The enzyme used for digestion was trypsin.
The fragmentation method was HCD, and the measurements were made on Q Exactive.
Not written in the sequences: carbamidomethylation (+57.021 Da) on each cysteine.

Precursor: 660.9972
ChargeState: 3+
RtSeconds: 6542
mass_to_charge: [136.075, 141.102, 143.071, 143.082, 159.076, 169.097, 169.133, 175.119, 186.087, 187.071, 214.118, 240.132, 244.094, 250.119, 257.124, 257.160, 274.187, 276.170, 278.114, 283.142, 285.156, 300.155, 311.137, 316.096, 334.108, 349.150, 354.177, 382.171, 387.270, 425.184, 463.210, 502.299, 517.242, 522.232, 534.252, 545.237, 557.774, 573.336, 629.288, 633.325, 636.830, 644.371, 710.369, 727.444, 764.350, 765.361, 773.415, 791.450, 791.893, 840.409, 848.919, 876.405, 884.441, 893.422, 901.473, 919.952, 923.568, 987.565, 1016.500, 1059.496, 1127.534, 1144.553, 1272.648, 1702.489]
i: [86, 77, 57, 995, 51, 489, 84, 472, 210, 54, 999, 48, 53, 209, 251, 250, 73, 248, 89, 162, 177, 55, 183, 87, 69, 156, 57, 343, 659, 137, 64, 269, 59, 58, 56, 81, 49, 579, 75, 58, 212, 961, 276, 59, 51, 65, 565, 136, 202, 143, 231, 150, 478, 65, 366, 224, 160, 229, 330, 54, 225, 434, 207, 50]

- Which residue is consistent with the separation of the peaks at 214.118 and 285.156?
  The gap amounts to 71.038; the matching residue is alanine (A) at residue mass 71.037.

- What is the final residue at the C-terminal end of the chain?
  Arginine (R).

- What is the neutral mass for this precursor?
  Multiplying (m/z − 1.00728) by 3 gives a neutral mass of 1979.970 Da.

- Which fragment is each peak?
  175.119 y_1, 274.187 y_2, 387.270 y_3, 502.299 y_4, 573.336 y_5, 644.371 y_6, 773.415 y_7, 901.473 y_8, 1016.500 y_9, 1144.553 y_10, 1272.648 y_11, 636.830 y_11++, 710.369 y_12++, 791.893 y_13++, 848.919 y_14++, 884.441 y_15++, 919.952 y_16++, 143.082 b_2, 214.118 b_3, 285.156 b_4, 257.160 y_2-NH3, 1127.534 y_10-NH3, 840.409 y_14-NH3++, 382.171 b_5-NH3, 545.237 b_6-NH3, 159.076 AD-CO internal, 186.087 AN internal, 187.071 AD internal, 244.094 QD internal, 250.119 NY-CO internal, 257.124 AAN internal, 276.170 FK internal, 278.114 NY internal, 283.142 YF-CO internal, 300.155 ADL internal, 311.137 YF internal, 349.150 ANY internal, 425.184 NYF internal, 136.075 imm Y

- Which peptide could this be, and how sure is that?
  AAAANYFKQDQEAADLVR (firm, 99%)